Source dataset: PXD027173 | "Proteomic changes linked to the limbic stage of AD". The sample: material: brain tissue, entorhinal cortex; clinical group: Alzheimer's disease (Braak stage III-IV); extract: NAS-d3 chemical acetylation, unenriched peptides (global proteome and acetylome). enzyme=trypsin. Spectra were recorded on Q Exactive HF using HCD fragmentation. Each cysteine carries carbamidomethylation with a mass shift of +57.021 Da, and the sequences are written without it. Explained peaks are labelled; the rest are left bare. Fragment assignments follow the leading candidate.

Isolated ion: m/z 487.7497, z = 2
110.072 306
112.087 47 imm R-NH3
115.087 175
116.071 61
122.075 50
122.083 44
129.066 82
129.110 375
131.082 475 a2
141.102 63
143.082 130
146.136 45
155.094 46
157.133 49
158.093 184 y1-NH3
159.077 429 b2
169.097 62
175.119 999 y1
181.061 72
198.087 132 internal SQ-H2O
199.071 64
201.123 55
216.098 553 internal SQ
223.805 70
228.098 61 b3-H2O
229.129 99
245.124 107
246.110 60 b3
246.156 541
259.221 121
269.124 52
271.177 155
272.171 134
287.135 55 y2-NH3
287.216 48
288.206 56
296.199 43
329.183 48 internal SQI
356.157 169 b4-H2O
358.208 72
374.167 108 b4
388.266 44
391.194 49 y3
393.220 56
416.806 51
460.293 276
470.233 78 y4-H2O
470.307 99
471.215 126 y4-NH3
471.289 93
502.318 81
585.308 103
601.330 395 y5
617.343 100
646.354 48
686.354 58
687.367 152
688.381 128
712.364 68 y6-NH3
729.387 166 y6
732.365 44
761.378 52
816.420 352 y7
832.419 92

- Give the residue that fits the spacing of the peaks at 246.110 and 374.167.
  The residue matching the gap of 128.057 is glutamine (Q), residue mass 128.059.

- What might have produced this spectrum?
  SASQIPSER (99%)

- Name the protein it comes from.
  Phosphatidylinositol 4-phosphate 5-kinase type-1 gamma (PIP5K1C, O60331), residues 476 to 484.

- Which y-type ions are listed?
  y1, y3, y5, y6 and y7.